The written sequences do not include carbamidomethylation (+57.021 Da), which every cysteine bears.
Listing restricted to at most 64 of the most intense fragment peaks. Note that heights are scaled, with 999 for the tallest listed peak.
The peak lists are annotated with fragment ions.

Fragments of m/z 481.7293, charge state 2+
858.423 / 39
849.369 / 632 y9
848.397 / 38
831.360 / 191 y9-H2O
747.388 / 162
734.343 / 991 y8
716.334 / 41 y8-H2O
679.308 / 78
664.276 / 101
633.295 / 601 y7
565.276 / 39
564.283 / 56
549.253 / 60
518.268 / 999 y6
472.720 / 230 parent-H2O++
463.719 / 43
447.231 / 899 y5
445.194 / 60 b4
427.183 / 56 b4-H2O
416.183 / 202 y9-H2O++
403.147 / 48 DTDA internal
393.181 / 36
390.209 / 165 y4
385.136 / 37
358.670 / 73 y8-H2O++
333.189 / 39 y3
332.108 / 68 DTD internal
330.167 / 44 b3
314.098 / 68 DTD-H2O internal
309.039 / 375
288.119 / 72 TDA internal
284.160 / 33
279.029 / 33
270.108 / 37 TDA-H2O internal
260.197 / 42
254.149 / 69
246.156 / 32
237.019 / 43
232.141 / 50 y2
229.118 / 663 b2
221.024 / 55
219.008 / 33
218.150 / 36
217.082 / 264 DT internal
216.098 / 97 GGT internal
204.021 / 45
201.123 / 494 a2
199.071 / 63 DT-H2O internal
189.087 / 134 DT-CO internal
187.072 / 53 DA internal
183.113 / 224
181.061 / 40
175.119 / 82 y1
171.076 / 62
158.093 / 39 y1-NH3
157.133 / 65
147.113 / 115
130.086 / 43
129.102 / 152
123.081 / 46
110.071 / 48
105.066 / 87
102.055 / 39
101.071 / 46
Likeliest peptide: LDTDAGGTGR (0.99)
Modified residues: none
Elemental formula: C37H63N13O17
Calculated mass: 961.4465 Da
Precursor mass error: -2.5 ppm
Backbone bonds with an ion: 9 of 9
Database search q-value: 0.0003
Residues whose order the peaks leave open: none

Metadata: Enzyme used for proteolysis: trypsin. Instrument and fragmentation method: Orbitrap Exploris 480, HCD.